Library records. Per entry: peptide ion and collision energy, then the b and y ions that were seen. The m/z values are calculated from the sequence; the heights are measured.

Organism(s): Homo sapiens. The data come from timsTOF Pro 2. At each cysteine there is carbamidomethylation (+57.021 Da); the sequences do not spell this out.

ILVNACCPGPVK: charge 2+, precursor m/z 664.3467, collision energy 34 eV
• 227.175,378 b2
• 326.244,193 b3
• 400.255,101 y4
• 440.287,563 b4
• 497.308,874 y5
• 511.324,277 b5
• 657.339,1000 y6
• 817.370,513 y7
• 831.385,168 b7
• 888.407,471 y8
• 1002.450,975 y9
• 1101.518,790 y10
• 1214.602,260 y11

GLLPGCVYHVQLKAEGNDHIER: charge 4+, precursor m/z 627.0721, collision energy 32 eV
• 304.162,453 y2
• 417.246,226 y3
• 420.702,349 y7++
• 438.271,198 b5
• 485.223,113 y8++
• 520.741,576 y9++
• 554.305,443 y4
• 584.789,1000 y10++
• 598.302,528 b6
• 641.331,651 y11++
• 669.331,698 y5
• 705.360,311 y12++
• 754.894,132 y13++
• 783.374,415 y6
• 840.396,104 y7
• 904.956,198 y15++
• 954.490,425 y16++
• 969.438,594 y8
• 1034.505,764 y17++
• 1040.476,481 y9
• 1063.016,406 y18++
• 1096.561,94 b10
• 1168.571,349 y10
• 1281.655,104 y11
• 1409.713,264 y12

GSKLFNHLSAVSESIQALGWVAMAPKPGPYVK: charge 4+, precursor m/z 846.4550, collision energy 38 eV
• 392.709,790 b7++
• 409.245,340 y3
• 449.251,220 b8++
• 478.782,200 y9++
• 492.767,790 b9++
• 506.297,100 y4
• 528.285,750 b10++
• 533.308,220 b5
• 544.302,490 y10++
• 563.319,110 y5
• 577.819,580 b11++
• 579.821,450 y11++
• 621.336,360 b12++
• 629.355,250 y12++
• 647.351,460 b6
• 660.372,390 y6
• 685.857,630 b13++
• 722.394,230 y13++
• 729.373,220 b14++
• 750.905,660 y14++
• 784.410,280 b7
• 785.915,540 b15++
• 788.466,110 y7
• 807.447,950 y15++
• 842.966,430 y16++
• 849.944,120 b16++
• 885.463,100 b17++
• 885.519,350 y8
• 906.995,310 y17++
• 956.556,390 y9
• 963.537,120 y18++
• 970.515,480 b19++
• 984.526,450 b9
• 1007.053,440 y19++
• 1055.563,110 b10
• 1063.555,430 b20++
• 1071.574,260 y20++
• 1087.597,260 y10
• 1115.090,110 y21++
• 1154.632,230 b11
• 1158.634,100 y11
• 1164.625,1000 y22++
• 1200.143,370 y23++
• 1241.664,260 b12
• 1257.702,110 y12
• 1370.706,130 b13
• 1443.782,110 y13
• 1457.738,100 b14
• 1500.803,100 y14
• 1613.887,230 y15
• 1684.924,740 y16

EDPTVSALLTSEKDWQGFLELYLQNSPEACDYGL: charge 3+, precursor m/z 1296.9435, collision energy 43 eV
• 542.246,1000 b5
• 924.377,786 y8
• 926.483,768 b9
• 1011.409,857 y9
• 1059.523,214 b19++
• 1124.044,500 b20++
• 1125.452,607 y10
• 1180.586,393 b21++
• 1253.510,196 y11
• 1262.118,804 b22++
• 1318.660,482 b23++
• 1382.689,179 b24++
• 1483.227,607 b26++
• 1529.658,179 y13
• 1631.793,946 b29++

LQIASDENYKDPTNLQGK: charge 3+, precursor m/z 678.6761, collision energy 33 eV
• 242.150,160 b2
• 332.193,67 y3
• 426.271,67 b4
• 445.277,133 y4
• 559.320,320 y5
• 582.306,513 y10++
• 628.330,153 b6
• 639.328,167 y11++
• 660.367,180 y6
• 757.420,353 y7
• 804.879,233 y14++
• 840.397,93 y15++
• 872.447,133 y8
• 896.939,1000 y16++
• 960.969,280 y17++
• 1000.542,307 y9
• 1034.479,153 b9
• 1163.605,73 y10
• 1277.648,73 y11
• 1589.744,367 b14

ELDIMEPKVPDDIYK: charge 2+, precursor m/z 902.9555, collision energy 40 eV
• 310.176,1000 y2
• 358.161,162 b3
• 423.260,351 y3
• 471.245,500 b4
• 538.287,581 y4
• 602.285,351 b5
• 731.328,406 b6
• 750.367,338 y6
• 849.435,338 y7
• 956.476,162 b8
• 1055.544,500 b9
• 1074.583,892 y9
• 1203.626,973 y10
• 1267.624,852 b11
• 1334.666,311 y11
• 1382.651,149 b12
• 1495.735,608 b13
• 1562.777,338 y13
• 1658.798,149 b14